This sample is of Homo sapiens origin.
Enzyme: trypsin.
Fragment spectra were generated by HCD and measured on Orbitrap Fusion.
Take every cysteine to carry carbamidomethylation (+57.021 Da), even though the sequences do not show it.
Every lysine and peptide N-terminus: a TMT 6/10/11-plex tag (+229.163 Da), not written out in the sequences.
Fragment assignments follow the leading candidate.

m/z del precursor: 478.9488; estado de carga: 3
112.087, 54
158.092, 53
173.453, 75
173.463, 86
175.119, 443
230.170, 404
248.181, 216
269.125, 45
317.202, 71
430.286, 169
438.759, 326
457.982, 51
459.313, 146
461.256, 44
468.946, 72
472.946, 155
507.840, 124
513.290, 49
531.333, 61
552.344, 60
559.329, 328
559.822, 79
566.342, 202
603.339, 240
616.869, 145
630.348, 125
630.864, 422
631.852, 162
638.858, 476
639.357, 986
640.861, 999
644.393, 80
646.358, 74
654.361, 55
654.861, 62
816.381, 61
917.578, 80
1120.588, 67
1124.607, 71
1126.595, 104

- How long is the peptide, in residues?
  8 residues.

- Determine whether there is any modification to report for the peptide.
  No, there is none to report.

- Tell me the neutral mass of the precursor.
  1433.825 Da, found by subtracting 1.00728 from the m/z and multiplying the difference by 3.

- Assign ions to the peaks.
  - Imm-R-NH3, 112.087
- y1-NH3, 158.092
- y1, 175.119
- intact tag, 230.170
- b1, 317.202
- b2, 430.286
- y5++, 438.759
- precursor-H2O+++, 472.946
- a3, 531.333
- b3, 559.329
- y7++, 559.822
- b6++, 566.342
- b7++, 630.864
- y3-NH3, 644.393
- b4, 646.358

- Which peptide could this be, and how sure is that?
  1. SLESQKER (98%)